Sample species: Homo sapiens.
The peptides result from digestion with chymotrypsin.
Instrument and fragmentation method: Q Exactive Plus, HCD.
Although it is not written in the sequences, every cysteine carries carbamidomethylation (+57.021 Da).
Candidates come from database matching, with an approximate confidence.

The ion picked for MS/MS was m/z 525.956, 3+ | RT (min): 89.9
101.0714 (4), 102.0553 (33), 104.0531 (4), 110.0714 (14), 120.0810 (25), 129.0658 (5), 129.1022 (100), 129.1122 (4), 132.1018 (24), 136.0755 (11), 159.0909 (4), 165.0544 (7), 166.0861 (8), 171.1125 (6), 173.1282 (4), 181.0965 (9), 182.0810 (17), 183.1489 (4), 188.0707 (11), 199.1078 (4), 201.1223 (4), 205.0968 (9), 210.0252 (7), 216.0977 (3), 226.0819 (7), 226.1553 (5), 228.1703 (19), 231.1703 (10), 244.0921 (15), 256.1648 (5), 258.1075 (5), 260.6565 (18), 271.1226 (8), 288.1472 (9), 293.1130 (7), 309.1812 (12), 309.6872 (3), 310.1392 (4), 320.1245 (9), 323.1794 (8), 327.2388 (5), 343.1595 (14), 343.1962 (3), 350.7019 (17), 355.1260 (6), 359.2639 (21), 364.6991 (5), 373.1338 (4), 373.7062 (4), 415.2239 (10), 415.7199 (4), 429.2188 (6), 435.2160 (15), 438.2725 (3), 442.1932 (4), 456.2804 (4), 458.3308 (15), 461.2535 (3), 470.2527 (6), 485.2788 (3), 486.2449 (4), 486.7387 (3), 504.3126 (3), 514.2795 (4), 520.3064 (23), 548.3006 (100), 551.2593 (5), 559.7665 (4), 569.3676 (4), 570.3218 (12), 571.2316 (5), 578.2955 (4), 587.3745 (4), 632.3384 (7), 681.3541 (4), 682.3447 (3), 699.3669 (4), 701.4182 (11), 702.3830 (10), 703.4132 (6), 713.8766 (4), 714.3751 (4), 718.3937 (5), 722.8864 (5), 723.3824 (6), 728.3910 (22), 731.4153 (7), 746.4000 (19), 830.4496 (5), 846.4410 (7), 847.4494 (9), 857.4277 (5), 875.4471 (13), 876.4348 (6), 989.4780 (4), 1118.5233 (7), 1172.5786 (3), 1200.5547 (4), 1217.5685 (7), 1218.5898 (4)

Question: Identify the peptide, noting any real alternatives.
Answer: MRFLPTENEVKVL [confident, 99%]

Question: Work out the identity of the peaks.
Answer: {"E immonium": 102.0553, "M immonium": 104.0531, "F immonium": 120.0810, "R immonium": 129.1122, "y1": 132.1018, "y2": 231.1703, "b2-NH3": 271.1226, "b2": 288.1472, "b5++": 323.1794, "int. VKV": 327.2388, "int. NEV": 343.1595, "int. ENE-H2O": 355.1260, "y3": 359.2639, "b6-H2O++": 364.6991, "int. ENE": 373.1338, "b6++": 373.7062, "b7-H2O++": 429.2188, "b3": 435.2160, "int. PTEN": 442.1932, "int. EVKV": 456.2804, "y4": 458.3308, "b8-H2O++": 486.2449, "b8-NH3++": 486.7387, "a4": 520.3064, "b4": 548.3006, "b9-NH3++": 551.2593, "b9++": 559.7665, "y5-H2O": 569.3676, "int. PTENE": 571.2316, "y5": 587.3745, "y6": 701.4182, "b12-H2O++": 713.8766, "b12-NH3++": 714.3751, "b12++": 722.8864, "b12++ 13C": 723.3824, "b6-H2O": 728.3910, "b6": 746.4000, "y7": 830.4496, "a7": 847.4494, "b7-H2O": 857.4277, "b7": 875.4471, "b8": 989.4780, "b9": 1118.5233, "b10-NH3": 1200.5547}